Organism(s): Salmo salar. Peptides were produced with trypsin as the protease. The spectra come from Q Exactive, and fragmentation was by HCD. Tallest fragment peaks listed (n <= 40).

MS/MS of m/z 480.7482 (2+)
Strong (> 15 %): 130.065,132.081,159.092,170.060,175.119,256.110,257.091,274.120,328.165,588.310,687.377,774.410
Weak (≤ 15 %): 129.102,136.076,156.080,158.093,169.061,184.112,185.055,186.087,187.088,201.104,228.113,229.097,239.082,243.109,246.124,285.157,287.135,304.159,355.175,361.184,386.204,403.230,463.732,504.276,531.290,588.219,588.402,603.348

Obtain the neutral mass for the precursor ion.
It comes to 959.482 Da, via (m/z − 1.00728) × 2.

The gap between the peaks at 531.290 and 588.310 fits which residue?
The spacing comes out at 57.020. That corresponds to glycine (G), residue mass 57.021.

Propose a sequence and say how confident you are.
WSVGGAVER
Assignment confidence: 99%
Runners-up: none close

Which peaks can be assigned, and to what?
{"y1-NH3": 158.093, "immonium W": 159.092, "y1": 175.119, "int. GGA": 186.087, "a2": 246.124, "b2-H2O": 256.110, "b2": 274.120, "int. VGGA": 285.157, "y2-NH3": 287.135, "y2": 304.159, "b3-H2O": 355.175, "y3-NH3": 386.204, "y3": 403.230, "y5": 531.290, "y6": 588.310, "y7": 687.377, "y8": 774.410}

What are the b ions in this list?
b2.

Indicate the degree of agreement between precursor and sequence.
The theoretical m/z is 480.7485, which gives an error of -0.7 ppm.